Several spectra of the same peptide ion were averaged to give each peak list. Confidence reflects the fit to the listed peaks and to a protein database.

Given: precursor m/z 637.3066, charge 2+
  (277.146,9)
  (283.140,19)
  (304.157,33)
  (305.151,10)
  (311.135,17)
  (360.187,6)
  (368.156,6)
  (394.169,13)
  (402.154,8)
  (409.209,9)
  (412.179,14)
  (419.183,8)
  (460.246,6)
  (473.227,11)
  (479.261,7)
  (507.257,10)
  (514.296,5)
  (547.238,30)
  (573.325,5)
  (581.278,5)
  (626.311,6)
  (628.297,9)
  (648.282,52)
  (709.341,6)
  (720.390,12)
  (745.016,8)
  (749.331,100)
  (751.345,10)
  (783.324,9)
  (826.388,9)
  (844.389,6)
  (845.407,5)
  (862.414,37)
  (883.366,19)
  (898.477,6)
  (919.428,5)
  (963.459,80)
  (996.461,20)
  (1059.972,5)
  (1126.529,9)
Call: FYTLTTGAN(deam)ER - 99%
Modified residues: deamidation on N9
Cleavages seen: 8 of 10
Peaks accounted for: 283.14 = a2, 304.16 = y2, 311.14 = b2, 394.17 = b3-H2O, 402.15 = y3-NH3, 412.18 = b3, 419.18 = y3, 473.23 = y9-H2O^2+, 507.26 = b4-H2O, 547.24 = y5, 626.31 = b5, 628.30 = parent-H2O^2+, 648.28 = y6, 709.34 = b6-H2O, 749.33 = y7, 862.41 = y8, 963.46 = y9, 1126.53 = y10

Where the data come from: The biological material was derived from Zea mays. Fragmentation technique: CID.